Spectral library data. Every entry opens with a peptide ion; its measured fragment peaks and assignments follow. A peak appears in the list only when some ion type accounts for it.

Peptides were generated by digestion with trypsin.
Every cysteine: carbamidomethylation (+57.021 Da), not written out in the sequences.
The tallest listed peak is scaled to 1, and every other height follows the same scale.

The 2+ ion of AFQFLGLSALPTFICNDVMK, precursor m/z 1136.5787
219.112; 0.07 = b2
276.133; 0.20 = int. FQ
347.171; 0.28 = b3
423.202; 0.04 = int. FQF
459.259; 0.06 = int. LPTF
494.241; 0.16 = b4
579.324; 0.05 = a5
607.316; 0.06 = b5
664.344; 0.07 = b6
766.312; 0.26 = y6
777.426; 0.05 = b7
1224.574; 1.00 = y10
1337.659; 0.33 = y11
1408.682; 0.22 = y12
1495.716; 0.33 = y13
1665.867; 0.27 = y15
Match probability: 99%